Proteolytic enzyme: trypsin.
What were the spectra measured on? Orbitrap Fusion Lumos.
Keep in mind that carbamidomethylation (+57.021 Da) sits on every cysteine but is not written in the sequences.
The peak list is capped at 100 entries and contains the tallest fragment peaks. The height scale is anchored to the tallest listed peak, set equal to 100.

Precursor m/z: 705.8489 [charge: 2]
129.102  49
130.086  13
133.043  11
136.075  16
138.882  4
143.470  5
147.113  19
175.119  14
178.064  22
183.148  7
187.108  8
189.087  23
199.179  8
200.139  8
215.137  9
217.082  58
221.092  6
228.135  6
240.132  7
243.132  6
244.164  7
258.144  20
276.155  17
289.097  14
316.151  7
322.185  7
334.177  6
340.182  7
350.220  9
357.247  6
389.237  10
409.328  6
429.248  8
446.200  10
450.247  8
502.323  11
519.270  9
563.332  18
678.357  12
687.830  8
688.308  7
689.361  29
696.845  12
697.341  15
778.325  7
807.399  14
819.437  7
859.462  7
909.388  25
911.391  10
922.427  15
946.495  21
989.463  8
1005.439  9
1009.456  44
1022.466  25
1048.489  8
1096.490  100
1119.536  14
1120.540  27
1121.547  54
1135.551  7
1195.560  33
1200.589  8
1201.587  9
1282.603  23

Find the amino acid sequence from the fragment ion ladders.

For the precursor at m/z 705.8489 in charge state 2+, the neutral mass is 1409.683 Da.

y series (read from the C-terminus; start 19.018, water plus a proton):
y1 147.113: +128.095 = K
y2 276.155: +129.042 = E
y3 389.237: +113.082 = L/I
y4 502.323: +113.086 = L/I
y ion 819.437: +317.114 = a gap that could be M + W
y ion 1048.489: +229.052 = a gap that could be D + N
y ion 1195.560: +147.071 = F
y ion 1282.603: +87.043 = S
From the final y ion to the full peptide (MH+): 128.09 = K

b series, N-terminal end first, starting from the mass of a proton (1.007):
b ion 778.325: +777.318 = unidentified residues
b ion 1022.466: +244.141 = a gap that could be F + P, or L/I + M
b ion 1135.551: +113.085 = L/I
Subtracting water and the last b ion from MH+: 257.13 = a gap that could be A + W, or E + K, or R + T

Joining the ladders at b 778.325 and y 819.437: 186.06 = a gap that could be W, or A + D, or E + G
Joining the ladders at b 778.325 and y 502.323: 131.05 = M

So far the sequence reads KSF(229.052 Da)(186.06 Da)MLLEK, with masses in place of the unread parts. L is written for L/I.

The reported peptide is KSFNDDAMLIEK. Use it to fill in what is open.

229.052 = ND (calculated 229.070)
186.06 = DA (calculated 186.064)
Peptide mass: 1409.686 Da (calculated).

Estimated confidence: secure
Marked peaks:
y_1-H2O 129.102
y_1-NH3 130.086
y_1 147.113
y_2-H2O 258.144
y_2 276.155
y_3 389.237
y_4 502.323
precursor-H2O^2 696.845
precursor-NH3^2 697.341
b_7 778.325
y_7 819.437
b_8 909.388
b_9-NH3 1005.439
b_9 1022.466
y_9 1048.489
b_10 1135.551
y_10 1195.560
y_11 1282.603